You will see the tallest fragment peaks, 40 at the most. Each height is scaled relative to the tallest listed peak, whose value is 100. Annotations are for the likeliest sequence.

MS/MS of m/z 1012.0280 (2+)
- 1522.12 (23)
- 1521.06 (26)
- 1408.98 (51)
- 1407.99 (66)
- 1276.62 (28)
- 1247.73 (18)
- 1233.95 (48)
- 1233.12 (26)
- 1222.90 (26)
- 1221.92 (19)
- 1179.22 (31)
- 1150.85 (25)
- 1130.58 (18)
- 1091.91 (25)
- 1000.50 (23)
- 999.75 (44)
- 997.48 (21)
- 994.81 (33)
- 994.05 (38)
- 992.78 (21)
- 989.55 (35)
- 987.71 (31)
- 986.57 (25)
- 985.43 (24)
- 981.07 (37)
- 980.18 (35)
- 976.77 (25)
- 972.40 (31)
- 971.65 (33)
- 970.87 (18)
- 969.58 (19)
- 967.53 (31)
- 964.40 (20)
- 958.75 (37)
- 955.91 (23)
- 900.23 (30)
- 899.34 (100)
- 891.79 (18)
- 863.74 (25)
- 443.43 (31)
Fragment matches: 443.43 y(4) | 969.58 y(9)-H2O | 987.71 y(9) | 1150.85 y(10) | 1221.92 y(11) | 1247.73 b(11)-H2O | 1407.99 y(13) | 1408.98 y(13) isotope | 1521.06 y(14) | 1522.12 y(14) isotope
Suggested sequence: NFQLLGEAYQTLSDPAKK
Estimated confidence: 90%
Mods: none | Neutral mass: 2022.041 Da | Residues whose order the peaks leave open: N1-L4, G6-E7, Q10-D14, P15-K18

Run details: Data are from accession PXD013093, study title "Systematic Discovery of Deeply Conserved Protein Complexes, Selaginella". The sample comes from Selaginella moellendorffii. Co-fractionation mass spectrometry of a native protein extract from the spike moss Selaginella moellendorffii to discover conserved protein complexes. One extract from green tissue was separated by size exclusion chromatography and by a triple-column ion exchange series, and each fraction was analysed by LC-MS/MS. The sample: run type: fraction series; material: green tissue; extract: native protein extract, size exclusion chromatography; fraction: SEC fraction 06. The protease used was trypsin. Mass spectrometer: Orbitrap Fusion Lumos. Fragment tolerance: 0.5 m/z.